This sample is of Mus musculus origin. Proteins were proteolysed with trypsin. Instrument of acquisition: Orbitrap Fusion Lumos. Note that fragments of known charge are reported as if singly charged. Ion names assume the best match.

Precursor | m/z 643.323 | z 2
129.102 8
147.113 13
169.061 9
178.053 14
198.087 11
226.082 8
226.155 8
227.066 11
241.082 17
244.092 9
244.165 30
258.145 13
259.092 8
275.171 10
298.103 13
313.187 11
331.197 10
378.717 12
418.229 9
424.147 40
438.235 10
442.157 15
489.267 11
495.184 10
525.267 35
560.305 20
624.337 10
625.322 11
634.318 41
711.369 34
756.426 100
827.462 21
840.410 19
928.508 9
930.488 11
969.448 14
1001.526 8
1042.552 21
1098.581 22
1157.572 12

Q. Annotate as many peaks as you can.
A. 147.113 [y1+ +K], 244.165 [y2+ +P], 331.197 [y3+ +S], 418.229 [y4+ +S], 489.267 [y5+ +A], 560.305 [y6+ +A], 756.426 [y8+ +PV], 378.717 [y8++], 827.462 [y9+ +A], 928.508 [y10+ +T], 1042.552 [y12+ +GG], 1157.572 [y13+ +D], 244.092 [b2+ +QD], 129.102 [y1-H2O+], 226.155 [y2-H2O+], 313.187 [y3-H2O+], 226.082 [b2-H2O+], 227.066 [b2-NH3+], 442.157 [b5-NH3+], 634.318 [precursor-H2O++]

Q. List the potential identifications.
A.
1. QDGGTAPVAASSPK 0.99

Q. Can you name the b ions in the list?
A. b2.

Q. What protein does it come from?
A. RNA-binding protein 15 (Rbm15, Q0VBL3), residues 771 to 784.

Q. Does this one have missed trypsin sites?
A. No.